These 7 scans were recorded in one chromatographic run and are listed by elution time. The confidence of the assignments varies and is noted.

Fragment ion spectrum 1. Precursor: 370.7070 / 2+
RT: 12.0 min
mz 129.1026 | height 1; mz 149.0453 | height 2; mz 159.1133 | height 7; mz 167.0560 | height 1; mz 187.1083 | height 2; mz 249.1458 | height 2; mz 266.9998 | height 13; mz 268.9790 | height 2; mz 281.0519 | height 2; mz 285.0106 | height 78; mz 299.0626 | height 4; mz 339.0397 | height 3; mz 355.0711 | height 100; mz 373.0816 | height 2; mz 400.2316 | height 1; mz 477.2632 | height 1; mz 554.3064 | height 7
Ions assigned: 159.1133 a2, 187.1083 b2, 249.1458 y5++, 400.2316 y4, 554.3064 y6
Ranked matches:
1. SVGPAGPR (prob. 0.75)
2. other (prob. 0.25)
Observed mass: 739.399 Da

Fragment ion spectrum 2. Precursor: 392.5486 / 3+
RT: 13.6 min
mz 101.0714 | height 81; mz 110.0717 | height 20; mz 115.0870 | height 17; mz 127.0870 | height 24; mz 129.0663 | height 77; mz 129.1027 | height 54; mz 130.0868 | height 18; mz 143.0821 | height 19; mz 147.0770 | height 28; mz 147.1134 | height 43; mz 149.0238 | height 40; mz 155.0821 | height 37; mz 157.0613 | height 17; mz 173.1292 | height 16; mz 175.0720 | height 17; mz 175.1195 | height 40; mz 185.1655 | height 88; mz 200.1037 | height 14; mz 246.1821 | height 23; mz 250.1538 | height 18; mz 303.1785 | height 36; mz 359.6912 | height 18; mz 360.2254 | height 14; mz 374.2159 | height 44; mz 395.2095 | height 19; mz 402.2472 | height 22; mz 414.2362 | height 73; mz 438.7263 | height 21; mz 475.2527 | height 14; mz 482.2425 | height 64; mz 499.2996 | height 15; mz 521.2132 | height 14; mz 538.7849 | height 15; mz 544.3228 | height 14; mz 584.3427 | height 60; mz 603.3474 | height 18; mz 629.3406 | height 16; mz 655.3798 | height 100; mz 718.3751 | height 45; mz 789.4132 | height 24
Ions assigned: 129.1027 y1-H2O, 130.0868 y1-NH3, 147.1134 y1, 185.1655 a2, 246.1821 y2, 359.6912 y6++, 360.2254 y3, 395.2095 y7++, 438.7263 y8++, 475.2527 y4, 482.2425 y9++, 538.7849 y10++, 603.3474 y5, 718.3751 y6, 789.4132 y7
Ranked matches:
1. VLSSADKN[+0.9840]NVK (prob. 0.85)
2. VLSSADKNN[+0.9840]VK (prob. 0.10)
Too few site-determining ions to place the modification firmly.
Theoretical neutral mass: 1174.6194 Da; Intensity explained: 36%; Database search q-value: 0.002; Observed mass: 1174.624 Da

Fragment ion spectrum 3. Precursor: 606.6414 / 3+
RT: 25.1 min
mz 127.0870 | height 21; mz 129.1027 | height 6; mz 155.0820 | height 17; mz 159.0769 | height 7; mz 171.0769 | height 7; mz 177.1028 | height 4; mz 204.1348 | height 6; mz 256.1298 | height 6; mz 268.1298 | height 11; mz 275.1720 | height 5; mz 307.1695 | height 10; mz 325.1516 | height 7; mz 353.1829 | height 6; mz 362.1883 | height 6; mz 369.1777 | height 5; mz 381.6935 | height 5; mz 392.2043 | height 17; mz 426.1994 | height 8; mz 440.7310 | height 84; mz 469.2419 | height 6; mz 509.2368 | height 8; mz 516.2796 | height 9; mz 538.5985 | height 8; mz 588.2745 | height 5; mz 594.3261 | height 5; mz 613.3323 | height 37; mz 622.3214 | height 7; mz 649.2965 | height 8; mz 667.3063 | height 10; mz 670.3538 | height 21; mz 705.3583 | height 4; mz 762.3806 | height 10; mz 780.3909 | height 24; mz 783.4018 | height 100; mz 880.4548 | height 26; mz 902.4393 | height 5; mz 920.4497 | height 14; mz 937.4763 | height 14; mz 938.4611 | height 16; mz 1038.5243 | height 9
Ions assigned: 127.0870 int(GP-CO), 129.1027 y1-H2O, 155.0820 int(GP), 159.0769 b2, 171.0769 int(P[+15.9949]G), 204.1348 y2, 256.1298 b3, 268.1298 int(GPP[+15.9949]), 275.1720 y3, 307.1695 y7++, 325.1516 int(GPP[+15.9949]G), 369.1777 b4, 392.2043 y9++, 426.1994 b5, 440.7310 y10++, 469.2419 y11++, 509.2368 int(PP[+15.9949]GPSG), 516.2796 y6, 613.3323 y7, 649.2965 b8-H2O, 667.3063 b8, 670.3538 y8, 762.3806 b9-H2O, 780.3909 b9, 783.4018 y9, 880.4548 y10, 920.4497 b11-H2O, 937.4763 y11, 938.4611 b11, 1038.5243 y12
Ranked matches:
1. TGPP[+15.9949]GPSGITGPP[+15.9949]GPP[+15.9949]GAAGK (prob. 0.70)
2. other (prob. 0.30)
Observed mass: 1816.902 Da

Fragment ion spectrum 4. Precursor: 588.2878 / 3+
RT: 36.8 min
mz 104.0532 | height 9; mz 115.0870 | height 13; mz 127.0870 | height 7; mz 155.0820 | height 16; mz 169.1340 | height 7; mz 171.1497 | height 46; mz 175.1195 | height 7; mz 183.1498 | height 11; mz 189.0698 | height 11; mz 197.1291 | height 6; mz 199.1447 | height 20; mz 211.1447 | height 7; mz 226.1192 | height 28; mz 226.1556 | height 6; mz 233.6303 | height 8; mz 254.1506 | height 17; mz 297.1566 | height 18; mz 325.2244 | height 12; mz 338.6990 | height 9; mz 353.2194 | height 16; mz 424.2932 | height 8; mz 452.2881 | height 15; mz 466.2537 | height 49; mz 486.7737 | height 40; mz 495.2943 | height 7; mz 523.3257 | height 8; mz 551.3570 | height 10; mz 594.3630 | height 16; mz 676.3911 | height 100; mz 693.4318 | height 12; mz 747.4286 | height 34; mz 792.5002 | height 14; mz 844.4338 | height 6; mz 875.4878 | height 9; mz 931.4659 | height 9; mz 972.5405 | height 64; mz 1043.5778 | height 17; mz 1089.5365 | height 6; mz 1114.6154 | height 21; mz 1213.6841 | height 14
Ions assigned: 104.0532 imm. M, 189.0698 b2, 844.4338 y8, 931.4659 y9, 1089.5365 y11
Ranked matches:
1. MGVASVESASGEAFHVGK (prob. 0.60)
2. other (prob. 0.40)
Observed mass: 1761.842 Da

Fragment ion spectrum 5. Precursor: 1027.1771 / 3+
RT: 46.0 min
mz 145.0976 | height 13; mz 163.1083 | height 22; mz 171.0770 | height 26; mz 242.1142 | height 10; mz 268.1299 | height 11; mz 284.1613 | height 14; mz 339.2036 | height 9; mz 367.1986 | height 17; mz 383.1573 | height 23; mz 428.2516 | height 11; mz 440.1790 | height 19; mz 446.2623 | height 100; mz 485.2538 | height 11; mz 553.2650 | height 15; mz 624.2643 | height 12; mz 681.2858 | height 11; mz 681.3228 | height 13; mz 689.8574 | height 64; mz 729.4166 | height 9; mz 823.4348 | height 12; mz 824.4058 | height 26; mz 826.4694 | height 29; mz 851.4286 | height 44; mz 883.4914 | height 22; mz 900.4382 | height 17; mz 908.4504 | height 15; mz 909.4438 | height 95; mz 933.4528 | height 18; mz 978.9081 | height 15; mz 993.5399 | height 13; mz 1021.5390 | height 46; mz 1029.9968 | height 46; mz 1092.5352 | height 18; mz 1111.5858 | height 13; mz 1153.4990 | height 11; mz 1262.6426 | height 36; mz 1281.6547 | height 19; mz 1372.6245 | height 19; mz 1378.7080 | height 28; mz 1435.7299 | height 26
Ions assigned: 171.0770 int(P[+15.9949]G), 242.1142 int(P[+15.9949]GA), 268.1299 int(P[+15.9949]GP), 284.1613 b3, 367.1986 int(P[+15.9949]GPV), 383.1573 int(P[+15.9949]GPD), 440.1790 int(P[+15.9949]GPDG), 553.2650 int(P[+15.9949]GPVGE), 689.8574 y14++, 823.4348 a9, 824.4058 y17++, 826.4694 y8, 851.4286 b9, 883.4914 y9, 900.4382 y19-H2O++, 908.4504 b10, 909.4438 y19++, 993.5399 a11, 1021.5390 b11, 1029.9968 y22++, 1111.5858 y11, 1262.6426 b14, 1281.6547 y13, 1378.7080 y14, 1435.7299 y15
Ranked matches:
1. GIP[+15.9949]GPVGEQGLP[+15.9949]GAP[+15.9949]GPDGPP[+15.9949]GPMGP[+15.9949]P[+15.9949]GLP[+15.9949]GLK (prob. 0.40)
2. other (prob. 0.60)
Observed mass: 3078.509 Da

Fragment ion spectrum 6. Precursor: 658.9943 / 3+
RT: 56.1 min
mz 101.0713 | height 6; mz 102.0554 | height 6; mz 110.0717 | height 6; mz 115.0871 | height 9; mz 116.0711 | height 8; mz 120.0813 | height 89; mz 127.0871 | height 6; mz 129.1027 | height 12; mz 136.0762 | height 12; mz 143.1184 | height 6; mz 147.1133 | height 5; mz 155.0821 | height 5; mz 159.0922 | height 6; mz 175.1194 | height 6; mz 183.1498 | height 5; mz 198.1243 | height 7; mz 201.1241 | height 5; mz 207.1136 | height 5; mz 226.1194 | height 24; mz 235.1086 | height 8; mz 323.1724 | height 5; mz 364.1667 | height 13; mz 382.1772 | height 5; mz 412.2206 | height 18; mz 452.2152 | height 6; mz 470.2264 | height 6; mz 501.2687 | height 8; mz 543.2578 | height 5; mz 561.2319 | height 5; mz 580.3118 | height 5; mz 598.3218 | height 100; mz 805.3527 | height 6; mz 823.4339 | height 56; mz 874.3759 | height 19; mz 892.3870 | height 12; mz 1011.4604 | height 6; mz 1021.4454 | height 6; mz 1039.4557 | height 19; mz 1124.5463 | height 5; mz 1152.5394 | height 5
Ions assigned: 101.0713 imm. Q, 102.0554 imm. E, 120.0813 imm. F, 129.1027 y1-H2O, 147.1133 y1, 198.1243 int(PQ-CO), 207.1136 int(FS-CO), 226.1194 int(PQ), 235.1086 int(FS), 323.1724 int(PQP), 364.1667 int(FSF-H2O), 382.1772 int(FSF), 412.2206 y7++, 452.2152 int(PPQE), 501.2687 y4, 543.2578 b6, 561.2319 int(PSGGFD), 580.3118 y5-H2O, 598.3218 y5, 805.3527 b8, 823.4339 y7, 874.3759 b9-H2O, 892.3870 b9, 1011.4604 a10, 1021.4454 b10-H2O, 1039.4557 b10, 1124.5463 a11, 1152.5394 b11
Ranked matches:
1. PPSGGFDFSFLPQPPQEK (prob. 0.90)
Theoretical neutral mass: 1973.9523 Da; Intensity explained: 85%; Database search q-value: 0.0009; Observed mass: 1973.961 Da

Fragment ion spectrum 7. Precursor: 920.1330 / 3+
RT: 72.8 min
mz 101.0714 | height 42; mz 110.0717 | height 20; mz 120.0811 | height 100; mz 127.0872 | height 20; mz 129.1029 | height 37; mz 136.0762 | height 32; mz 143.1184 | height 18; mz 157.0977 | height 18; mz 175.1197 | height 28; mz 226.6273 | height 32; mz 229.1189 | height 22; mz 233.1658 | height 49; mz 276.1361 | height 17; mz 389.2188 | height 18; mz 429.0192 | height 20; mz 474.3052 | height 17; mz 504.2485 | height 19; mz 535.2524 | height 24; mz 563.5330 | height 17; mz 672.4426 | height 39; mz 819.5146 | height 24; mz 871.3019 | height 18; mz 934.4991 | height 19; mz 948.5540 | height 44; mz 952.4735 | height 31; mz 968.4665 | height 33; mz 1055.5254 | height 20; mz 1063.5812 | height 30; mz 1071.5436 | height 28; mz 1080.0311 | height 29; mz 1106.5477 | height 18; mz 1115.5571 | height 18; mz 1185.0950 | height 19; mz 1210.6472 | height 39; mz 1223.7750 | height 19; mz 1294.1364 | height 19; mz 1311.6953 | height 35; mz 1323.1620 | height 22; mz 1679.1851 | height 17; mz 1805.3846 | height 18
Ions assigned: 101.0714 imm. Q, 120.0811 imm. F, 175.1197 y1, 229.1189 int(DL), 233.1658 a2, 276.1361 int(FQ), 389.2188 b3, 474.3052 y4, 504.2485 b4, 672.4426 y6, 819.5146 y7, 948.5540 y8, 1063.5812 y9, 1210.6472 y10, 1311.6953 y11
Ranked matches:
1. IFQDLDADKDGQVTFDEFVVLVSR as its M+2 isotope (prob. 0.55)
2. IFQDLDADKDGQ[+0.9840]VTFDEFVVLVSR as its M+1 isotope (prob. 0.35)
Either deamidation, or the instrument picked a heavier isotope.
Observed mass: 2757.377 Da (M+2 peak)

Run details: Large felid subfossils from the Japanese Archipelago, long assumed to be tigers, were examined by ancient DNA, palaeoproteomics and radiocarbon dating to resolve their identity. Palaeoproteomics checked ancient bone peptides for lion- or tiger-diagnostic variants, using reference proteomes generated from bones of a modern museum lion and tiger; these runs are the modern reference specimens. Conditions of this sample: organism: Panthera tigris; material: bone; setting: modern museum specimen; extract: ammonium bicarbonate extraction, trypsin digestion. Proteolytic enzyme: trypsin. Instrument = Orbitrap Exploris 480; fragmentation = HCD.